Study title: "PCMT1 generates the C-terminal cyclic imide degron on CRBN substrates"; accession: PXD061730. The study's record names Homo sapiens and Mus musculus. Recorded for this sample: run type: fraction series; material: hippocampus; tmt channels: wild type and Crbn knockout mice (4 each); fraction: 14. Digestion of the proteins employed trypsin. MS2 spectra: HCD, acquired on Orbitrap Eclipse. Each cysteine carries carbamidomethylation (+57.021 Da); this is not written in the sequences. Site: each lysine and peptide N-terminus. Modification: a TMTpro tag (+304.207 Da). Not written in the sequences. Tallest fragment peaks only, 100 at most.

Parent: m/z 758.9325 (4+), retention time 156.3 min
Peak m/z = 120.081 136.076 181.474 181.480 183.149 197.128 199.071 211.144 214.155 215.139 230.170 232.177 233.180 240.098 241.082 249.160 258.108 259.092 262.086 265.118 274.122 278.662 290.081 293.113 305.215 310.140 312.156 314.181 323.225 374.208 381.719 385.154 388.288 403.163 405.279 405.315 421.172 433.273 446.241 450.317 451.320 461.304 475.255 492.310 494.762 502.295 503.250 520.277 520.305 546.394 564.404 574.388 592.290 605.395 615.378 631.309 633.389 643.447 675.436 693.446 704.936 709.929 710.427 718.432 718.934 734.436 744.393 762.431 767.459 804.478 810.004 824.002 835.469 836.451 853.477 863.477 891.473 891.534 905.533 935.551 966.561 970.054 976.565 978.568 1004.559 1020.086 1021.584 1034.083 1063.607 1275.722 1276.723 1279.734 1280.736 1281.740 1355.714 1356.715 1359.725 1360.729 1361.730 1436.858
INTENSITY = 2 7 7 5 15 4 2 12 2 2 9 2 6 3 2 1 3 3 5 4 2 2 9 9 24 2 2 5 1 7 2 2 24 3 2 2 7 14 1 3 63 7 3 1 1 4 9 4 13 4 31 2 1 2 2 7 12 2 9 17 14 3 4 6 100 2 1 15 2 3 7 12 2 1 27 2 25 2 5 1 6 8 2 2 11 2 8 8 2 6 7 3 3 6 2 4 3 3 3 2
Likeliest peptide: QSLEELKPIYEQICEIK (99%)
Chemical formula: C118[13C]21H229N25[15N]6O40S; Mass error: -2.5 ppm; Explained intensity: 74%; Cleavages seen: 16 of 16; Neutral mass: 3031.701 Da; Residues whose order the peaks leave open: none
Labelled peaks: imm Y = 136.076, int PI-CO = 183.149, int PI = 211.144, int EQ-H2O = 240.098, int EE-H2O = 241.082, int EQ = 258.108, int EE = 259.092, int CE-CO = 262.086, int YE-CO = 265.118, int IC = 274.122, int CE = 290.081, int YE = 293.113, whole tag = 305.215, int PIY = 374.208, int ICE-H2O = 385.154, int ICE = 403.163, a1 = 405.279, int YEQ = 421.172, b1 = 433.273, y1 = 451.320, a2 = 492.310, b2-H2O = 502.295, int PIYE = 503.250, b2 = 520.305, y2-H2O = 546.394, y2 = 564.404, a3 = 605.395, b3-H2O = 615.378, int PIYEQ = 631.309, b3 = 633.389, int LKP = 643.447, y3-H2O = 675.436, y3 = 693.446, b7-H2O++ = 709.929, b7-H2O++ isotope = 710.427, b7++ = 718.934, a4 = 734.436, int PIYEQI = 744.393, b4 = 762.431, b8++ = 767.459, int EELK = 804.478, b9++ = 824.002, y4-H2O = 835.469, y4-NH3 = 836.451, y4 = 853.477, a5 = 863.477, b5 = 891.473, b10++ = 905.533, y5 = 966.561, b11++ = 970.054, a6 = 976.565, b6 = 1004.559, b12++ = 1034.083, b7 = 1436.858